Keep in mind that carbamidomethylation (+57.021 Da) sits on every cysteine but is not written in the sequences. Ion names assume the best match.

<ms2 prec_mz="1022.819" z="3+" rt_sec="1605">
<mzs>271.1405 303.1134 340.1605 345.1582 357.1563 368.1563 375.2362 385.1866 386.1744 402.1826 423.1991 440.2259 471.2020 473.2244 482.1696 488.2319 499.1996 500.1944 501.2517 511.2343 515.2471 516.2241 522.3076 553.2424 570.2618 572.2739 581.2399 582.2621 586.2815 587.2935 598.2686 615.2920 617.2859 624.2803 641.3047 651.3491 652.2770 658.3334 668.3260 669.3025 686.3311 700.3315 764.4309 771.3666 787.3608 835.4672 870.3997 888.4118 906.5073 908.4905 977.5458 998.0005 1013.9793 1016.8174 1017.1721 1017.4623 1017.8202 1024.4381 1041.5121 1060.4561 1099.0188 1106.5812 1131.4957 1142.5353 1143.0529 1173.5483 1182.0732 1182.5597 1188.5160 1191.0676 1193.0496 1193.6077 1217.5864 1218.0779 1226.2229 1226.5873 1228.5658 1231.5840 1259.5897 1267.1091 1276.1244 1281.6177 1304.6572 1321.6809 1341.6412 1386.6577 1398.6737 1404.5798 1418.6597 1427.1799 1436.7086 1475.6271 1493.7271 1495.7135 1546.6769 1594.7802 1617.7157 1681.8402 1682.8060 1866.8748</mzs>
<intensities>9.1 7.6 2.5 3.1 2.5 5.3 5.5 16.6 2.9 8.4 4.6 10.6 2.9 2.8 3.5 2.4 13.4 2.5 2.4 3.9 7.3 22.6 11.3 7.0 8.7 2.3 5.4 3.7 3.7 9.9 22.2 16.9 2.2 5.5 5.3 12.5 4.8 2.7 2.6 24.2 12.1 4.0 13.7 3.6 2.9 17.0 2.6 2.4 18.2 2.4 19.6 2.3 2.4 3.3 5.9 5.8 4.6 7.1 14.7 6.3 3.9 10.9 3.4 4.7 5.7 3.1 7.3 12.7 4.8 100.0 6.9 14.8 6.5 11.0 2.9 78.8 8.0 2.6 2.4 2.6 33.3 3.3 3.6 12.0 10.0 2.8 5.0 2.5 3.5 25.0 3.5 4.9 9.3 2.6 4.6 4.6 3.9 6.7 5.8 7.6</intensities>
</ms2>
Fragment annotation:
* 271.1405 = b3+
* 303.1134 = int(GNM)
* 345.1582 = int(NMV)
* 368.1563 = b4-NH3+
* 375.2362 = y3+
* 385.1866 = b4+
* 402.1826 = int(VGNM)
* 488.2319 = a5+
* 499.1996 = b5-NH3+
* 515.2471 = int(PSDSK)
* 516.2241 = b5+
* 522.3076 = y4+
* 598.2686 = b6-NH3+
* 615.2920 = b6+
* 651.3491 = y5+
* 658.3334 = a7+
* 668.3260 = b7-H2O+
* 669.3025 = b7-NH3+
* 686.3311 = b7+
* 764.4309 = y6+
* 787.3608 = b16++
* 835.4672 = y7+
* 906.5073 = y8+
* 977.5458 = y9+
* 998.0005 = y19++
* 1016.8174 = parent-H2O+++
* 1041.5121 = y20++
* 1099.0188 = y21++
* 1106.5812 = y10+
* 1142.5353 = y22++
* 1182.0732 = y23-H2O++
* 1182.5597 = b12-H2O+
* 1191.0676 = y23++
* 1193.6077 = y11+
* 1217.5864 = y24-H2O++
* 1218.0779 = y24-NH3++
* 1226.5873 = y24++
* 1267.1091 = y25-H2O++
* 1276.1244 = y25++
* 1304.6572 = y12-NH3+
* 1321.6809 = y12+
* 1341.6412 = y26++
* 1398.6737 = y27++
* 1418.6597 = y28-NH3++
* 1427.1799 = y28++
* 1436.7086 = y13+
* 1493.7271 = y14+
* 1594.7802 = y15+
* 1866.8748 = y18+
Candidate sequences:
- NVGNMVAPSDSKGQSTGDQSEAAALEFSLR, 99%
Modifications: none
Intensity explained: 75%
Bonds covered: 24 of 29
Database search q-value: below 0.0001
From protein: carbonic anhydrase (cynT, Q1D328)
Protein positions: 62-91
Taxon: Myxococcus xanthus
Order not fixed by the main ion series: N1-V2, G13-S15, S28-R30

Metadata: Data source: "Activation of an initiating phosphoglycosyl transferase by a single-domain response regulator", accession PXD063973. Source species: Myxococcus xanthus DK 1622. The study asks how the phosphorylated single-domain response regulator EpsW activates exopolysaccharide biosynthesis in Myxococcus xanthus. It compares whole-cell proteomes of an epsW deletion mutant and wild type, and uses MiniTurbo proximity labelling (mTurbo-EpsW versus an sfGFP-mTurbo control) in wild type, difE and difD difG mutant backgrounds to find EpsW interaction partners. Sample details: strain: DK1622 background; material: cells. Digestion of the proteins employed trypsin. Precursors were fragmented using HCD; instrument: Orbitrap Exploris 480.